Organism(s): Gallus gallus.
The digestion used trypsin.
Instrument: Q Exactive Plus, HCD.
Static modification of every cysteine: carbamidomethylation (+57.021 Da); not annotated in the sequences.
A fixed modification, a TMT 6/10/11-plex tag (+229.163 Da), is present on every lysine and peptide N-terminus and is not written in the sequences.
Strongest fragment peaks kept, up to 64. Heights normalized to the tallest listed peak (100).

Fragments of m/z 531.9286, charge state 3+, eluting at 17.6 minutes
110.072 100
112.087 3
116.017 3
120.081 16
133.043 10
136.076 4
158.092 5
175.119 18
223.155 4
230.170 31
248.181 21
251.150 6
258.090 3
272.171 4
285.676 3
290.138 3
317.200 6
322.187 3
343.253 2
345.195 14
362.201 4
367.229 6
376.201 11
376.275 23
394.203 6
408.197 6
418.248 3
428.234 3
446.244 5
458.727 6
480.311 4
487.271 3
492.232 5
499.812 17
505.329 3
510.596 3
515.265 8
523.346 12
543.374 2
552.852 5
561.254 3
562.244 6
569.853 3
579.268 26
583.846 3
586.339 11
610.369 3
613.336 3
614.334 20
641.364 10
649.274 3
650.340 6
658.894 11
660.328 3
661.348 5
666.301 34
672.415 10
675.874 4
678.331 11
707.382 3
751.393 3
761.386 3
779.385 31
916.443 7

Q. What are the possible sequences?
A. N[+0.9840]M[+15.9949]SVHLSPCFR (firm)

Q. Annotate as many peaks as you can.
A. immonium H at 110.07 | y5 at 666.30 | intact tag at 230.17 | y6 at 779.39 | b3 at 579.27 | b4-CH4SO at 614.33 | y1 at 175.12 | immonium F at 120.08 | b1 at 345.20 | b4 at 678.33 | immonium C(cam) at 133.04 | b3-CH4SO at 515.27 | y7 at 916.44 | a4 at 650.34 | y7^2+ at 458.73 | b5^2+ at 408.20 | a1 at 317.20 | HL internal at 251.15 | y1-NH3 at 158.09 | b2 at 492.23 | HL-CO internal at 223.16 | b5-CH4SO at 751.39 | PC internal at 258.09 | y4^2+ at 290.14 | y5-NH3 at 649.27 | b2-CH4SO at 428.23 | immonium R-NH3 at 112.09 | y2 at 322.19 | b3-H2O at 561.25 | p-CH4SO^3+ at 510.60

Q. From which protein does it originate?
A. Ribosomal protein S11 (RPS11, A0A8V0X317), residues 108 to 118; it is shared, with other genes numbering 1.

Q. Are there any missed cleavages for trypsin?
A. No missed sites.

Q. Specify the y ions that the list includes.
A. y1, y2, y4, y5, y6 and y7.

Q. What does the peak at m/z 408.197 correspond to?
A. m/z 408.197 = b5^2+; the first 5 residues (NMSVH), charge 2+.